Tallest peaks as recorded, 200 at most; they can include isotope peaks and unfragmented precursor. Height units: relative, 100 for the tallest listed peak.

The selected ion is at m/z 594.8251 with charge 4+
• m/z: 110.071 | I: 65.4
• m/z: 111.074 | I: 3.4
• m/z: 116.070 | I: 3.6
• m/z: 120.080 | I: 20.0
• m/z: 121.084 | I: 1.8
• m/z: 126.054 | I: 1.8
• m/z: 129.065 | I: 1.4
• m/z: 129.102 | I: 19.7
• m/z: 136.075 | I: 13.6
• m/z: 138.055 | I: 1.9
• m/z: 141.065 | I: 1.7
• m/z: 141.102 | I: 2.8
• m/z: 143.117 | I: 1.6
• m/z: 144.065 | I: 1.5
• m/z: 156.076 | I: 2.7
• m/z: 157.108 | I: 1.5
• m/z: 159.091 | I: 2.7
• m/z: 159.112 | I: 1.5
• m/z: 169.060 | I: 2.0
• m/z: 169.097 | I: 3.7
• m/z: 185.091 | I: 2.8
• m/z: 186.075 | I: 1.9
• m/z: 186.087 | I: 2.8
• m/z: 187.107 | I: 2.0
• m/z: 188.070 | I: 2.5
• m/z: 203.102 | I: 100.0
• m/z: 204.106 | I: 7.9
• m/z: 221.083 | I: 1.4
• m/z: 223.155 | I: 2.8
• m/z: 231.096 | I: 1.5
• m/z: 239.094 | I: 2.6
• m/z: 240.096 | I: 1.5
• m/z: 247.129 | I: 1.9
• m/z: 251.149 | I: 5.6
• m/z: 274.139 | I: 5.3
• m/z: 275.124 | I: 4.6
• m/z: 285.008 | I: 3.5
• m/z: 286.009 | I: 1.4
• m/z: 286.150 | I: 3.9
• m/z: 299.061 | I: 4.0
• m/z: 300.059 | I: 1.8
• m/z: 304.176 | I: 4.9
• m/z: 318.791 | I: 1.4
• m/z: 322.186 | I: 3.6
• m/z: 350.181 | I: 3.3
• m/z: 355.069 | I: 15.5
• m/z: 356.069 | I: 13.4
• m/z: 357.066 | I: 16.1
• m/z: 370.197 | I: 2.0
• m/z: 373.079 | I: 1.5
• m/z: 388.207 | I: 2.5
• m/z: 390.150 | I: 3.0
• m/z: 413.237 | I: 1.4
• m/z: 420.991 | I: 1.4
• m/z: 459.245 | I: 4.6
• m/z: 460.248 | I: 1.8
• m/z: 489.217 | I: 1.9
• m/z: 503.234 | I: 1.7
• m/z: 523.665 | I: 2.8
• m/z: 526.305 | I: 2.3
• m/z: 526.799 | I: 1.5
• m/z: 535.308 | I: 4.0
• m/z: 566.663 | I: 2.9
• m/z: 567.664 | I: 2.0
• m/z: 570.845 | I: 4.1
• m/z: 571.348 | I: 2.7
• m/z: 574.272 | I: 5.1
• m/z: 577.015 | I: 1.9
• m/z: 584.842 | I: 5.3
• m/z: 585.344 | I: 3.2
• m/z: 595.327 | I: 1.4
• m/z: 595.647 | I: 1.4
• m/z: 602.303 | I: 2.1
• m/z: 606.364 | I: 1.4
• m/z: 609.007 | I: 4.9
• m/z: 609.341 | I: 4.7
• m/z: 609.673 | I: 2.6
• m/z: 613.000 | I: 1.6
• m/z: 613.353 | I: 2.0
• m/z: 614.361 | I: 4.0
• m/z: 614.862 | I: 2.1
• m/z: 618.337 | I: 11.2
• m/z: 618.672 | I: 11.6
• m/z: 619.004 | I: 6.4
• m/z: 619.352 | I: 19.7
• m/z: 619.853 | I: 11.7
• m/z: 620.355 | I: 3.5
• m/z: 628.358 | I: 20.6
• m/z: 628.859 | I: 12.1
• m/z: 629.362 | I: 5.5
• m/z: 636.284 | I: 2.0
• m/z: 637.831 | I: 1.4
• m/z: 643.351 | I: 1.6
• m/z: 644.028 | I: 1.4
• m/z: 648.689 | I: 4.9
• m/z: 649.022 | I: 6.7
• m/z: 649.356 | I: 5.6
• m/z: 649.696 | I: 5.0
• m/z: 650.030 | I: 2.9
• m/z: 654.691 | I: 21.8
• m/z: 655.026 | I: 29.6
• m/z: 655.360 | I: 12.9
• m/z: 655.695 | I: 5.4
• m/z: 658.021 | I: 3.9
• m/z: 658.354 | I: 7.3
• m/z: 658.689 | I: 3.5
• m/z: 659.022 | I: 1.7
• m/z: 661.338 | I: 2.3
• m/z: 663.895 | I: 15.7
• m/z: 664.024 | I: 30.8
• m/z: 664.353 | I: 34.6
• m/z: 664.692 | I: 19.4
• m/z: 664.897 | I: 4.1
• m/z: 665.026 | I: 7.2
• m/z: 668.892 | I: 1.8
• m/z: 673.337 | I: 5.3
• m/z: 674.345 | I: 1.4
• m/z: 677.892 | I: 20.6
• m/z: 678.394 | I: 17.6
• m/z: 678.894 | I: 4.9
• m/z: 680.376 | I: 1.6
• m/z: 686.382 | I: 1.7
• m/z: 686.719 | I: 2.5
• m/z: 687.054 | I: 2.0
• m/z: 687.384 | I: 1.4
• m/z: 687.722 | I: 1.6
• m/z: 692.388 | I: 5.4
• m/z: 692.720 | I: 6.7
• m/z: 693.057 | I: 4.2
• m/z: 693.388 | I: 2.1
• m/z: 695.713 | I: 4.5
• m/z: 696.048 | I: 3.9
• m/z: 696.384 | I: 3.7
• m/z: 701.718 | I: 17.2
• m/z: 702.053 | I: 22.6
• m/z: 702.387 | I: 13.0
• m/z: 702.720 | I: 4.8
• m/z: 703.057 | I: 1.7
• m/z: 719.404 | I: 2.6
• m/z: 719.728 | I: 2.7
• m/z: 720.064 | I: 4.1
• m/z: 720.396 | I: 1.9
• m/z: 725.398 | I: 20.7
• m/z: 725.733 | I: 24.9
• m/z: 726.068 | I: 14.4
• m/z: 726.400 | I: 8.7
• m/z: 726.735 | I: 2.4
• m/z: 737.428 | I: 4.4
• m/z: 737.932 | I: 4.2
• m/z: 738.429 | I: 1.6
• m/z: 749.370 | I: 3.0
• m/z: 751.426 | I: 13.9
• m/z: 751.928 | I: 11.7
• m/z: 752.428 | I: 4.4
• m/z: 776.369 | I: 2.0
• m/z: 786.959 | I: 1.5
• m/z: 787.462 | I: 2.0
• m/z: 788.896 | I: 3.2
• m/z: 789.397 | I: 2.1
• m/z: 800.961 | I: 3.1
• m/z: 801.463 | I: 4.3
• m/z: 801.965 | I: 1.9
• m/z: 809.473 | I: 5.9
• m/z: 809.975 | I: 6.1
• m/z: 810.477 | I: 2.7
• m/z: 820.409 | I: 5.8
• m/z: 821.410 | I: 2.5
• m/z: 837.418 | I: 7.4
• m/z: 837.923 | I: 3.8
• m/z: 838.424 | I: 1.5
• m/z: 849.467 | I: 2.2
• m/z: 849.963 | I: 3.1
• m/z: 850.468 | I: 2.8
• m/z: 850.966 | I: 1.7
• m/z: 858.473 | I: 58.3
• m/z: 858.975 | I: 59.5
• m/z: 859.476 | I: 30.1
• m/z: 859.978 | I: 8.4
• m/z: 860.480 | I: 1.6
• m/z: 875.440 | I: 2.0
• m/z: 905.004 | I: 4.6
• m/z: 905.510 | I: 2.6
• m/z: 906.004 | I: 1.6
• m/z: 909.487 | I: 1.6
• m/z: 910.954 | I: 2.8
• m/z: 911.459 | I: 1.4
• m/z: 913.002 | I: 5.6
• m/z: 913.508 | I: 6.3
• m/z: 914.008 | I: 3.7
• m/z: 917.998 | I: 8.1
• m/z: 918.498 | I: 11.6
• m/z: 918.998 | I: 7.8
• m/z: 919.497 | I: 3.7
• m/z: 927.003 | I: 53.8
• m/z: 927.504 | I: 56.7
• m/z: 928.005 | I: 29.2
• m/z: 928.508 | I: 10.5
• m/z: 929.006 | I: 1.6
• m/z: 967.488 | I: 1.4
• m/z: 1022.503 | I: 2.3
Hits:
#1 REPKRTLTSVSVFVDHHLAPS, 0.99
Mods: none; Monoisotopic mass: 2375.2710 Da; Precursor error: +0.1 ppm; Bond coverage: 12 of 20; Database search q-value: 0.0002; Neutral mass: 2375.271 Da
Interpreted peaks: 203.102 [y2], 110.071 [Imm-H], 858.975 [b15 2+ 13C], 858.473 [b15 2+], 927.504 [b16 2+ 13C], 927.003 [b16 2+], 664.353 [b17 3+ 13C], 664.024 [b17 3+], 859.476 [b15 2+ 13C2], 928.005 [b16 2+ 13C2], 725.733 [b19 3+ 13C], 702.053 [b18 3+ 13C], 725.398 [b19 3+], 628.358 [b11 2+], 677.892 [b12 2+], 120.080 [Imm-F], 619.352 [b11-H2O 2+], 664.692 [b17 3+ 13C2], 678.394 [b12 2+ 13C], 701.718 [b18 3+], 726.068 [b19 3+ 13C2], 751.426 [b13 2+], 702.387 [b18 3+ 13C2], 628.859 [b11 2+ 13C], 619.853 [b11-H2O 2+ 13C], 751.928 [b13 2+ 13C], 618.672 [b16 3+ 13C], 918.498 [b16-NH3 2+], 618.337 [b16 3+], 928.508 [b16 2+ 13C3], 726.400 [b19 3+ 13C3], 859.978 [b15 2+ 13C3], 917.998 [b16-H2O 2+], 204.106 [y2 13C], 918.998 [b16-NH3 2+ 13C], 665.026 [b17 3+ 13C3], 619.004 [b16 3+ 13C2], 251.149 [internal-HL], 629.362 [b11 2+ 13C2], 274.139 [y3], 584.842 [b10 2+], 678.894 [b12 2+ 13C2], 702.720 [b18 3+ 13C3], 275.124 [internal-HH], 459.245 [internal-HHLA], 752.428 [b13 2+ 13C2], 801.463 [b14 2+ 13C], 535.308 [b9 2+], 286.150 [b2], 919.497 [b16-NH3 2+ 13C2], 169.097 [internal-AP], 322.186 [internal-HLA], 620.355 [b11-H2O 2+ 13C2], 111.074 [Imm-H 13C], 585.344 [b10 2+ 13C], 849.963 [b15-NH3 2+], 800.961 [b14 2+], 390.150 [internal-DHH], 141.102 [internal-AP-CO], 850.468 [b15-NH3 2+ 13C], 223.155 [internal-HL-CO], 185.091 [y2-H2O], 388.207 [internal-HHL], 1022.503 [y9], 661.338 [y6], 526.305 [b9-H2O 2+], 849.467 [b15-H2O 2+], 187.107 [internal-SV], 875.440 [y8], 776.369 [y7], 489.217 [internal-VDHH], 801.965 [b14 2+ 13C2], 247.129 [internal-HH-CO], 668.892 [b12-H2O 2+], 121.084 [Imm-F 13C], 460.248 [internal-HHLA 13C], 503.234 [internal-DHHL], 850.966 [b15-NH3 2+ 13C2], 526.799 [b9-NH3 2+], 159.112 [internal-SV-CO]

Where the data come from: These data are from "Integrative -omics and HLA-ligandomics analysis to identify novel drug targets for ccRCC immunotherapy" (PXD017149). Organism(s): Homo sapiens. HLA class I (W6/32) and class II (Tü39, L243) peptide complexes immunoaffinity purified from tissue; peptides analysed by reversed-phase nanoLC-MS/MS on LTQ Orbitrap, five technical replicates per sample; Proteome Discoverer search, unspecific cleavage, 5% FDR. Experimental condition: material: tumor tissue; clinical group: clear cell renal cell carcinoma; extract: HLA class II peptides (Tü39 and L243 immunoprecipitation). The peptides were analyzed without enzymatic digestion. Spectra were recorded on LTQ Orbitrap using HCD fragmentation.